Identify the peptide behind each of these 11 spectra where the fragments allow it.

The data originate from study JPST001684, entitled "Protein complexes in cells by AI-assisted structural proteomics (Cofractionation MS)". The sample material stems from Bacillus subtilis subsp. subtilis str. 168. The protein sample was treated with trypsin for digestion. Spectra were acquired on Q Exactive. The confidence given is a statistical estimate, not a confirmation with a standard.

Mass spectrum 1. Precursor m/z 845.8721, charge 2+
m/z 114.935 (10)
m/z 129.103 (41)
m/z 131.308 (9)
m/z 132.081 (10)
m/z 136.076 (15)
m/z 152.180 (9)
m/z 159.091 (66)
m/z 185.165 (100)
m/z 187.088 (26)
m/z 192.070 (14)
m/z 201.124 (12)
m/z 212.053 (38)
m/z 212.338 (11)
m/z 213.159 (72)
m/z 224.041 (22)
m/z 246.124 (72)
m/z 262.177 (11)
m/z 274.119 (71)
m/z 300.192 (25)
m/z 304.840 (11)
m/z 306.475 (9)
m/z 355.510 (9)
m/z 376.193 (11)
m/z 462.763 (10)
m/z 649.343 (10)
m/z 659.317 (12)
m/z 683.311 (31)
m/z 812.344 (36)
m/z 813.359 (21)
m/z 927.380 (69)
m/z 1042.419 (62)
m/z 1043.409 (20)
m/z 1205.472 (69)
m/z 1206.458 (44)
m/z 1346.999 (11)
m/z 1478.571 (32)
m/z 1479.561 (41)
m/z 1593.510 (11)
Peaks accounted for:
imm Y	136.076
Match: KDKEYGFDTDGMER
ID confidence: 60%
Runners-up: VISWYDNESGYSNR isolated at M+1 (15%)

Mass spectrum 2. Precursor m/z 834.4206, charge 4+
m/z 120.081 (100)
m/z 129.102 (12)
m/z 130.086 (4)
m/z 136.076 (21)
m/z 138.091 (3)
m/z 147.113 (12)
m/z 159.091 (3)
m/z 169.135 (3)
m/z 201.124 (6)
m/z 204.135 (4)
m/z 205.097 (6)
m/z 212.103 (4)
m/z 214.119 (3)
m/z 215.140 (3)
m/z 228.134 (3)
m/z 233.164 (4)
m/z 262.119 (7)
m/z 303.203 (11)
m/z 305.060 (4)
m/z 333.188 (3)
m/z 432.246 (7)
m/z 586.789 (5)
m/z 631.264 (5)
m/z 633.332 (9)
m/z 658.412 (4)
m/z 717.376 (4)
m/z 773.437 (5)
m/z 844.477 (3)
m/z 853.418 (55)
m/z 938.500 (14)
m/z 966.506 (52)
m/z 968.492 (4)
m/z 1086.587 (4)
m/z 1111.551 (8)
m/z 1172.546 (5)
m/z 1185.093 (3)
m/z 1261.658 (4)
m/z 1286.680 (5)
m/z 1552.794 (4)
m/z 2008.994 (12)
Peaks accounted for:
y1 +K	147.113
y3 +GV	303.203
y4 +E	432.246
y6 +LL	658.412
y7 +D	773.437
y8 +A	844.477
y10 +EL	1086.587
y12 +AE	1286.680
y14 +EH	1552.794
y18	2008.994
y21++ +GGV	1111.551
y22++ +F	1185.093
b5	633.332
b7 +YG	853.418
b8 +L	966.506
b26+++	968.492
y1-H2O	129.102
y1-NH3	130.086
int IS	201.124
int FG	205.097
int VN	214.119
int QV	228.134
int FGG	262.119
imm F	120.081
imm Y	136.076
Match: RISFEYGLFGGVNDQVEHAEELADLLEGVK
ID confidence: 90%
Runners-up: none close
Calculated monoisotopic mass: 3333.6517 Da; Precursor mass error: +0.5 ppm; Matched intensity: 84%; Bond coverage: 14 of 29; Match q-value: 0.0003; From protein: Probable dual-specificity RNA methyltransferase RlmN (rlmN, O34617)

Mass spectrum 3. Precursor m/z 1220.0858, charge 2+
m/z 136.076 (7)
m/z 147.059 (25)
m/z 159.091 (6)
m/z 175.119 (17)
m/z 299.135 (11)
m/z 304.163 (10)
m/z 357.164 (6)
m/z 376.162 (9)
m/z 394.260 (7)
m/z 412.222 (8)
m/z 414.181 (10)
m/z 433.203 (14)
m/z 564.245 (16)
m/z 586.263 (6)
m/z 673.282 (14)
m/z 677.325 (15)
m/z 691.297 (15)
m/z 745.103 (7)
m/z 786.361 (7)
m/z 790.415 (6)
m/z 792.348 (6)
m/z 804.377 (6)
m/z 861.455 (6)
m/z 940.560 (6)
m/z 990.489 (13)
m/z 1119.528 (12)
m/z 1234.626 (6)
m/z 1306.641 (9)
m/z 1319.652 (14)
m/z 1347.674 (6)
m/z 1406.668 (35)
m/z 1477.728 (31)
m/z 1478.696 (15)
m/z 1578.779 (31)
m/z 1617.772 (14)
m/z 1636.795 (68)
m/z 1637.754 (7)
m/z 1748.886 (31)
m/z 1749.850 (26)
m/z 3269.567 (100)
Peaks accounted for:
y1 +R	175.119
y2 +E	304.163
y3 +E	433.203
y4 +M	564.245
y5 +L	677.325
y6 +L	790.415
y7 +A	861.455
y8 +E	990.489
y9 +E	1119.528
y11 +TV	1319.652
y12 +S	1406.668
y13 +A	1477.728
y14 +T	1578.779
y16 +IG	1748.886
b6	691.297
b7 +I	804.377
y15-H2O	1617.772
b6-H2O	673.282
b7-H2O	786.361
Match: TAGC[+71.0371]C[+71.0371]LIGTASTVEEALLMEER
ID confidence: 90%
Runners-up: none close
From protein: Probable nitronate monooxygenase (yrpB, O05413)

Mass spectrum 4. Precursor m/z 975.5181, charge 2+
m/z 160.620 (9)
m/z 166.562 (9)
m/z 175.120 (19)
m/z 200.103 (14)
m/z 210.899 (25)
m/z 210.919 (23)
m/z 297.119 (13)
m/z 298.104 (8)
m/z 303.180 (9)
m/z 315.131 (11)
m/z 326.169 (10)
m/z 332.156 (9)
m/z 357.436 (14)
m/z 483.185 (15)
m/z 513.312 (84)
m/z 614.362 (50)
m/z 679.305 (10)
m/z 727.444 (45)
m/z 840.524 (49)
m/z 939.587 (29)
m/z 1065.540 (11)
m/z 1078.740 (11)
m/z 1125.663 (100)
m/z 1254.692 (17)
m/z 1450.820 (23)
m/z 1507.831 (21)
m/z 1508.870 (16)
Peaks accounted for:
y1 +R	175.120
y2 +Q	303.180
y4 +PI	513.312
y5 +T	614.362
y6 +L	727.444
y7 +I	840.524
y8 +V	939.587
y10 +GE	1125.663
y11 +E	1254.692
y13 +PV	1450.820
y14 +G	1507.831
b2 +QA	200.103
b3 +D	315.131
b3-H2O	297.119
b3-NH3	298.104
b5-NH3	483.185
b7-NH3	679.305
int PVE	326.169
Match: QADQGPVEGEVILTPIQR
ID confidence: 99%
Runners-up: none close
Calculated monoisotopic mass: 1949.0218 Da; Precursor mass error: -0.1 ppm; Matched intensity: 81%; Bond coverage: 13 of 17; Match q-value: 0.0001

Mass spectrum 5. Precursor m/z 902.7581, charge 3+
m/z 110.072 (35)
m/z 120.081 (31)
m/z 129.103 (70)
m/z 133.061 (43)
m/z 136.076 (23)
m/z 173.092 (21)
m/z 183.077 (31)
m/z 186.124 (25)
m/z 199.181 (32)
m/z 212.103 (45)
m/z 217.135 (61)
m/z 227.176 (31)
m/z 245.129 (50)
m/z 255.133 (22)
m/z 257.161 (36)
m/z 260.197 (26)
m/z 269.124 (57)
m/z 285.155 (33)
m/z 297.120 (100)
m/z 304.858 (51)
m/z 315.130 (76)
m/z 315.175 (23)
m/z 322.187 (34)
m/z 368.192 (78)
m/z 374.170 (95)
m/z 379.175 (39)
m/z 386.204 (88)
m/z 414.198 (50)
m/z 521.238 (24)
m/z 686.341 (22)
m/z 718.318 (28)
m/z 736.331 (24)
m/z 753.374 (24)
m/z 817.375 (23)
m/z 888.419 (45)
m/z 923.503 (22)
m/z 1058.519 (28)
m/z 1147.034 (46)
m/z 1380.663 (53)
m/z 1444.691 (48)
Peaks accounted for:
y3 +GM[Oxidation]R	379.175
y6 +GHI	686.341
y7 +M	817.375
y8 +A	888.419
y10 +GI	1058.519
y14	1444.691
y21++	1147.034
b4	315.130
b5 +V	414.198
y14-CH4SO	1380.663
b2-H2O	183.077
b4-H2O	297.120
a2	173.092
a5	386.204
int AGGV	285.155
int PFE	374.170
int PFEF	521.238
int PFEFNT	736.331
imm H	110.072
imm F	120.081
Match: EAGGVPFEFNTIGVDDGIAMGHIGM[Oxidation]R
ID confidence: 90%
Runners-up: none close
Calculated monoisotopic mass: 2705.2578 Da; Precursor mass error: -2.0 ppm; Matched intensity: 54%; Bond coverage: 8 of 25; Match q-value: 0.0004; From protein: Dihydroxy-acid dehydratase (ilvD, P51785)

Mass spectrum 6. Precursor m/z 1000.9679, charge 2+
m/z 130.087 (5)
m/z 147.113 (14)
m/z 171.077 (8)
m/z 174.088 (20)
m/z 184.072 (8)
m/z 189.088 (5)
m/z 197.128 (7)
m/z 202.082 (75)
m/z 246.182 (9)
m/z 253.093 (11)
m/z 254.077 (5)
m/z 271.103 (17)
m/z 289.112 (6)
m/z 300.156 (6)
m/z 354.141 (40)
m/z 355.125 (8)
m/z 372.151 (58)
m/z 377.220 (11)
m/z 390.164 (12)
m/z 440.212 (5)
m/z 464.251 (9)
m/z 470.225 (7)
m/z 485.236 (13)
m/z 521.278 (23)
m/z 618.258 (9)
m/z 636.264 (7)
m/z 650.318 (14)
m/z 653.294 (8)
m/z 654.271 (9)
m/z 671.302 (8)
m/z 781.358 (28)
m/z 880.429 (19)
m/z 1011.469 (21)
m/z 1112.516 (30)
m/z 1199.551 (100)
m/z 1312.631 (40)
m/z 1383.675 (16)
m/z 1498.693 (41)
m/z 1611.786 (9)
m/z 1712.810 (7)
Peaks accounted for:
y1 +K	147.113
y2 +V	246.182
y3 +M	377.220
y4 +S	464.251
y5 +G	521.278
y6 +E	650.318
y7 +M	781.358
y8 +V	880.429
y9 +M	1011.469
y10 +T	1112.516
y11 +S	1199.551
y12 +L	1312.631
y13 +A	1383.675
y14 +D	1498.693
y15 +I	1611.786
y16 +T	1712.810
b2 +NS	202.082
b3 +S	289.112
b4 +T	390.164
y1-NH3	130.087
b2-H2O	184.072
b3-H2O	271.103
b4-H2O	372.151
b5-H2O	485.236
b7-H2O	671.302
a2	174.088
int ST-H2O	171.077
int ST	189.088
int IDA	300.156
Match: NSSTIDALSTMVMEGSMVK
ID confidence: 99%
Runners-up: none close
Calculated monoisotopic mass: 1999.9264 Da; Precursor mass error: -2.6 ppm; Matched intensity: 85%; Bond coverage: 17 of 18; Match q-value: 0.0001; From protein: Glyceraldehyde-3-phosphate dehydrogenase 1 (gapA, P09124)

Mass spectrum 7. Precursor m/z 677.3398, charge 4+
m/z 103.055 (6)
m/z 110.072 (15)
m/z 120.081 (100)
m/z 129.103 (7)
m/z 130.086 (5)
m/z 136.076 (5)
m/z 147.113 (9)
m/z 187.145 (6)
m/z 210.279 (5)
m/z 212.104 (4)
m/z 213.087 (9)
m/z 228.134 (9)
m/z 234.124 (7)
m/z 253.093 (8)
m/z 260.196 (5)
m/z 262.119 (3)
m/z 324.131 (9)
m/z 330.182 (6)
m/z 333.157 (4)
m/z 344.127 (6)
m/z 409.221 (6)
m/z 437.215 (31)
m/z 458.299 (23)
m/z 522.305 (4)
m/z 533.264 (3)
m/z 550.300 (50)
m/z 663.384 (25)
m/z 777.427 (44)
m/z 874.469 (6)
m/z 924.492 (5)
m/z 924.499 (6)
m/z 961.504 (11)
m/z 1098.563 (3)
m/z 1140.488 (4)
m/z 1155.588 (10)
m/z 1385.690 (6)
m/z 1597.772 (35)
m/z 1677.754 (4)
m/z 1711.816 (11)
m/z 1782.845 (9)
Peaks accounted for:
y1 +K	147.113
y2 +I	260.196
y4 +PT	458.299
y8	874.469
y9 +S	961.504
y10 +H	1098.563
y11 +G	1155.588
y13 +MV	1385.690
y15 +PD	1597.772
y15+++	533.264
y16 +N	1711.816
y17 +A	1782.845
b2 +HD	253.093
b3 +A	324.131
b4 +I	437.215
b5 +I	550.300
b6 +L	663.384
b7 +N	777.427
b8 +F	924.492
y1-H2O	129.103
y1-NH3	130.086
a4	409.221
a5	522.305
int NP	212.104
int PD	213.087
int LN	228.134
int NF-CO	234.124
int NF	262.119
int NFA	333.157
int PDM	344.127
imm H	110.072
imm F	120.081
Match: HDAIILNFANPDMVGHSGMVEPTIK
ID confidence: 99%
Runners-up: none close
Calculated monoisotopic mass: 2705.3305 Da; Precursor mass error: -0.2 ppm; Matched intensity: 92%; Bond coverage: 17 of 24; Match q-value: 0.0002; From protein: 2,3-bisphosphoglycerate-independent phosphoglycerate mutase (gpmI, P39773)

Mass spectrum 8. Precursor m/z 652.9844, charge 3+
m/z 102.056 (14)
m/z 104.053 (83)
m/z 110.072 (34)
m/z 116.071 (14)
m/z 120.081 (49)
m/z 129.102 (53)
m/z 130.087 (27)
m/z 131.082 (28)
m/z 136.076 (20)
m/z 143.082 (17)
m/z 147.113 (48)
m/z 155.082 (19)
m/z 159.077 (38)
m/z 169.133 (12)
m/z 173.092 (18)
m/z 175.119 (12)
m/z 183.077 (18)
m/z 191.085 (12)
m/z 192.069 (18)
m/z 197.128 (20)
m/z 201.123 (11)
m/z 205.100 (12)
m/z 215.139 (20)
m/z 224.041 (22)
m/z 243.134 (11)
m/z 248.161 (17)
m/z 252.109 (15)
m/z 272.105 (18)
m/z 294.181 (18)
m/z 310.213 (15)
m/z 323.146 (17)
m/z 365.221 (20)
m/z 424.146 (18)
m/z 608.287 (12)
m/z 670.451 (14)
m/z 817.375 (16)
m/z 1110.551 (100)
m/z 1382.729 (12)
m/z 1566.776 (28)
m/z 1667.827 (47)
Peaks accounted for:
y1 +K	147.113
y2 +F	294.181
y3 +A	365.221
y9	1110.551
y14	1566.776
y15 +T	1667.827
b2 +AS	159.077
y1-H2O	129.102
y1-NH3	130.087
b3-H2O	272.105
a2	131.082
imm E	102.056
imm M	104.053
imm F	120.081
Match: ASMTGTGQLPKFEEDAFK
ID confidence: 90%
Runners-up: none close
Calculated monoisotopic mass: 1955.9299 Da; Precursor mass error: +0.8 ppm; Matched intensity: 57%; Bond coverage: 7 of 17; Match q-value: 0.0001; From protein: Serine--tRNA ligase (serS, P37464)

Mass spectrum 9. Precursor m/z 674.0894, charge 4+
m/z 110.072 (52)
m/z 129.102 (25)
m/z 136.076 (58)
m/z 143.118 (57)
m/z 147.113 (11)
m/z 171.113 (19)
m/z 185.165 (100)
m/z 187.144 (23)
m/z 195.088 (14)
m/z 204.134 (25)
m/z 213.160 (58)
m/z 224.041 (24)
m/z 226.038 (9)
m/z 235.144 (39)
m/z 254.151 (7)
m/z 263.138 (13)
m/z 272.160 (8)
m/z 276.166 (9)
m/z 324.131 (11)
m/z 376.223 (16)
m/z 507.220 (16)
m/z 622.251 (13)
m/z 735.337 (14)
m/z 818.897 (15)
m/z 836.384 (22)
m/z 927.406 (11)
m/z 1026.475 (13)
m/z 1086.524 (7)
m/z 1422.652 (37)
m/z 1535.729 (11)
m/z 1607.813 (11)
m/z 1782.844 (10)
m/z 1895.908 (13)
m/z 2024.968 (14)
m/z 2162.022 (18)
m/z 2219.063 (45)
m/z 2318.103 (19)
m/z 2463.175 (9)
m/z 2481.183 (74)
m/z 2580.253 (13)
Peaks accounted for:
y1 +K	147.113
y2 +G	204.134
y4 +C[+71.0371]E	507.220
y5 +D	622.251
y6 +I	735.337
y7 +T	836.384
y9 +IH	1086.524
y15	1782.844
y16 +L	1895.908
y17 +E	2024.968
y18 +H	2162.022
y19 +G	2219.063
y20 +V	2318.103
y21 +Y	2481.183
y22 +V	2580.253
b2 +IV	213.160
b3 +Y	376.223
b14	1607.813
y1-H2O	129.102
y21-H2O	2463.175
a2	185.165
int GH	195.088
int VY-CO	235.144
int VY	263.138
int GHE	324.131
imm H	110.072
imm Y	136.076
Match: IVYVGHELPNRAEEIHTIDC[+71.0371]EGK
ID confidence: 90%
Runners-up: none close
From protein: Putative adenine deaminase YerA (yerA, O34909)

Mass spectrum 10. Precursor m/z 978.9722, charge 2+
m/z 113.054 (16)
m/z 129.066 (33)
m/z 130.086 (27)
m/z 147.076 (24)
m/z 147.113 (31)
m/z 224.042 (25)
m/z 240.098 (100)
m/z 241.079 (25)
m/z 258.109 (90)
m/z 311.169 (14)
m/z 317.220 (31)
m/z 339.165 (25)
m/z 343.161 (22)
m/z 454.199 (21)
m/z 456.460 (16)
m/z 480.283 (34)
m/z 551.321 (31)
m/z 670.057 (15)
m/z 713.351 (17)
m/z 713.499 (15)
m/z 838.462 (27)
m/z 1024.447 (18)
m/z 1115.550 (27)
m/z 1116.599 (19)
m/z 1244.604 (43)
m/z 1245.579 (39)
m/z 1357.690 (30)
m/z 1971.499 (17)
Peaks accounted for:
y1 +K	147.113
y3 +GI	317.220
y4 +Y	480.283
y5 +A	551.321
y9	1115.550
y10 +E	1244.604
y11 +L	1357.690
b2 +EQ	258.109
b6	713.351
y1-NH3	130.086
b2-H2O	240.098
b2-NH3	241.079
b3-H2O	339.165
b4-H2O	454.199
int QVD	343.161
Match: EQVDQLENYC[+71.0371]IAYGIK
ID confidence: 90%
Runners-up: none close
From protein: ATP-dependent helicase/deoxyribonuclease subunit B (addB, P23477)

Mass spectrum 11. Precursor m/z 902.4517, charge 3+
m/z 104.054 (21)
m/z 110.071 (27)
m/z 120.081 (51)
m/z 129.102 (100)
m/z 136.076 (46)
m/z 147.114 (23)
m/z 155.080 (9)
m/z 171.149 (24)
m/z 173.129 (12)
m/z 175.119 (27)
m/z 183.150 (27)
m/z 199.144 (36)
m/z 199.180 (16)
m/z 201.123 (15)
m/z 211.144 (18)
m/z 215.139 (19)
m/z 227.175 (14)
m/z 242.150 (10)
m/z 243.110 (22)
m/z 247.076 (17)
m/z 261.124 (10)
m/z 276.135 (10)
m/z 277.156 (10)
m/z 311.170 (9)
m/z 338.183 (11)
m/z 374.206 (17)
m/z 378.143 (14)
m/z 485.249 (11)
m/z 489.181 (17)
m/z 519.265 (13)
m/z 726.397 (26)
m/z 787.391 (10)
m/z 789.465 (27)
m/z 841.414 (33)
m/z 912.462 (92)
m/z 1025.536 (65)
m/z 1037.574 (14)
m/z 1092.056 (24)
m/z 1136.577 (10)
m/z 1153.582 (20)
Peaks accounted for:
y1 +R	175.119
y2 +Y	338.183
y3 +F	485.249
y5 +QI	726.397
y6 +D	841.414
y7 +A	912.462
y8 +I	1025.536
y9 +Q	1153.582
b2 +MD	247.076
b4 +NQ	489.181
y9-NH3	1136.577
int PI-CO	183.150
int PI	211.144
int LQ	242.150
int NQ	243.110
int QF	276.135
int IY	277.156
int PIY	374.206
imm M	104.054
imm F	120.081
imm Y	136.076
Match: MDNQFQSSKPIYLQIADQIFYR
ID confidence: 90%
Runners-up: none close
Calculated monoisotopic mass: 2704.3319 Da; Precursor mass error: +0.5 ppm; Matched intensity: 57%; Bond coverage: 10 of 21; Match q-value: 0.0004; From protein: Uncharacterized HTH-type transcriptional regulator YhcF (yhcF, P54590)